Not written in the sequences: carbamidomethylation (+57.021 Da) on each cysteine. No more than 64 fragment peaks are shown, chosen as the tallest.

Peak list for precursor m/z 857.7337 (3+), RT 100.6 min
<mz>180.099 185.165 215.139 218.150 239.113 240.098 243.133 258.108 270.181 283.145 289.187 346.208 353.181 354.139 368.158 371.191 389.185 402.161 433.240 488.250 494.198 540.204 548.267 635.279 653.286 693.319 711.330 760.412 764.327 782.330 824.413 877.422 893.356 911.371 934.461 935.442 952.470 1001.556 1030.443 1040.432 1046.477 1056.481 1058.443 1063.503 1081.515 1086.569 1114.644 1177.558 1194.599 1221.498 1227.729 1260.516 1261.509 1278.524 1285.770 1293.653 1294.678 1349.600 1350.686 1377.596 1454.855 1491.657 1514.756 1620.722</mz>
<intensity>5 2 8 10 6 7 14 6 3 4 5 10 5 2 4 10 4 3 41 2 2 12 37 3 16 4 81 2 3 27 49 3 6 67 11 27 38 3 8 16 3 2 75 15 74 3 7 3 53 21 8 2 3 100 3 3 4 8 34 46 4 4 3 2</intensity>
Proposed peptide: THDADLEEFYGVLEQLYDSGAAK
P(correct): 99%
Alternative assignments: -
Modified residues: none | Molecular formula: C114H167N27O41 | Theoretical neutral mass: 2570.1813 Da | Mass error: -0.8 ppm | Matched intensity: 93% | Cleavages seen: 19 of 22 | Measured neutral mass: 2570.179 Da | Cleavage: one end was not made by the enzyme | Order not shown by the fragments: T1-H2, A4-D5, A22-K23
Ions assigned: int(LE-28) = 215.139 | y2 = 218.150 | b2 = 239.113 | int(EQ-18) = 240.098 | int(LE) = 243.133 | int(EQ) = 258.108 | int(GVL) = 270.181 | y3 = 289.187 | y4 = 346.208 | int(LEQ-18) = 353.181 | b3 = 354.139 | int(FYG) = 368.158 | int(LEQ) = 371.191 | y5 = 433.240 | b5 = 540.204 | y6 = 548.267 | b6-18 = 635.279 | b6 = 653.286 | y7-18 = 693.319 | y7 = 711.330 | b7-18 = 764.327 | b7 = 782.330 | y8 = 824.413 | b8-18 = 893.356 | b8 = 911.371 | y9-18 = 934.461 | y9-17 = 935.442 | y9 = 952.470 | a9 = 1030.443 | b9-18 = 1040.432 | b9 = 1058.443 | y10-18 = 1063.503 | y10 = 1081.515 | y11 = 1194.599 | b10 = 1221.498 | b11-18 = 1260.516 | b11-18 isotope = 1261.509 | b11 = 1278.524 | y12 = 1293.653 | a12 = 1349.600 | y13 = 1350.686 | b12 = 1377.596

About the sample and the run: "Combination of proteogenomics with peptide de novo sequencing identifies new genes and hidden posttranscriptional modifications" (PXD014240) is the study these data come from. Sample organism: Sordaria macrospora. Conditions of this sample: strain: R19027 (wild type); genotype: wild type; genome: PRJNA391581; material: mycelium; time: 7 days; medium: BMM liquid medium; method: trypsin digestion, pH 8. Protease: trypsin.